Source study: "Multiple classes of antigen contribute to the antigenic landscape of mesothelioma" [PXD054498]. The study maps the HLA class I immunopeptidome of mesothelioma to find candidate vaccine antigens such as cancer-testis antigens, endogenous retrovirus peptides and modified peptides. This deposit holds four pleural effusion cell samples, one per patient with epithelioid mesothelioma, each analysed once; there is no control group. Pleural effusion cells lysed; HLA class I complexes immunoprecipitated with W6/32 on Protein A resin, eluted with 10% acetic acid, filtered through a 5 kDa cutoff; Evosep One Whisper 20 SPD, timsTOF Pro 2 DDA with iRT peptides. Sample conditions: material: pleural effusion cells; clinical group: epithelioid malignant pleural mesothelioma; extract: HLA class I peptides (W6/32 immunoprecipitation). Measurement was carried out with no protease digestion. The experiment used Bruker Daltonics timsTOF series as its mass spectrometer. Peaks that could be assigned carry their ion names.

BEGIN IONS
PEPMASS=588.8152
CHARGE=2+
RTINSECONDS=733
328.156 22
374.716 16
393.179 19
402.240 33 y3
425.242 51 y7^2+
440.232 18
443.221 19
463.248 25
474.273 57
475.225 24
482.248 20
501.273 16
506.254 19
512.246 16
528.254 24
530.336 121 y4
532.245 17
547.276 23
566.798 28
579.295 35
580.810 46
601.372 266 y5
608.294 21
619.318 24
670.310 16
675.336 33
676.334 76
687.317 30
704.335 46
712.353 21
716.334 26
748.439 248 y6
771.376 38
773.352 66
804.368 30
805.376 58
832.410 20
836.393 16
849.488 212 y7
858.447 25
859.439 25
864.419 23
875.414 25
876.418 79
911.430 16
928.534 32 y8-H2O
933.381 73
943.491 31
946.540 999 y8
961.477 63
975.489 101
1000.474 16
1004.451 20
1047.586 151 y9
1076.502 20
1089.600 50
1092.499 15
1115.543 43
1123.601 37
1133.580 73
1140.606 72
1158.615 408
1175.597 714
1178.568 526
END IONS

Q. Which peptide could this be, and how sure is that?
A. ETPTFAKVQR
Est. probability: 99%
Other possibilities: none

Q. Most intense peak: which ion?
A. It is y8 at m/z 946.540: the last 8 residues (PTFAKVQR), charge 1+.

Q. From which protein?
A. DNA replication factor Cdt1 (CDT1, Q9H211), residues 212 to 221.